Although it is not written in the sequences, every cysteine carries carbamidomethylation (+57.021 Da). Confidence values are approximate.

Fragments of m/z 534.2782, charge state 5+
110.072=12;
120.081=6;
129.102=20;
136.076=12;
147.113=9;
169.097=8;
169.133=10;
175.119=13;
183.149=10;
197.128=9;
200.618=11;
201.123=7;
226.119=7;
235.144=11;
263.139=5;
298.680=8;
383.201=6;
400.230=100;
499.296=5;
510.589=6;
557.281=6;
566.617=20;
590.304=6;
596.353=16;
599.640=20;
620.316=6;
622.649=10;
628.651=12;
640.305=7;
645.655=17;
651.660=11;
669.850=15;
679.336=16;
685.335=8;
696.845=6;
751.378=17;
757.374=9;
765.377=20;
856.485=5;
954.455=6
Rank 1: KAMNQPLNHMNLHPAVSSTPVPQR
Est. probability: 90%
Modified residues: none
Molecular formula: C114H187N37O33S2
Precursor mass error: +0.5 ppm
Neutral mass: 2666.355 Da
Residues the ladder does not order: K1-N11, P14-A15, S18-T19, P22-Q23
Peaks accounted for:
- 110.072: immonium H
- 169.097: internal-PA
- 169.133: internal-PV-CO
- 175.119: y1
- 197.128: internal-PV
- 200.618: y3²⁺
- 226.119: internal-QP
- 298.680: y5²⁺
- 383.201: y3-NH3
- 400.230: y3
- 499.296: y4
- 510.589: b13³⁺
- 566.617: b15³⁺
- 596.353: y5
- 599.640: b16³⁺
- 628.651: b17³⁺
- 640.305: b11²⁺
- 696.845: b12²⁺
- 765.377: b13²⁺

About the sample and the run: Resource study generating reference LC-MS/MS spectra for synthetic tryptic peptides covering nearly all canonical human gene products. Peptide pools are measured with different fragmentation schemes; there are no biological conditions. Frag. method: HCD. These are synthetic peptides, not a digest.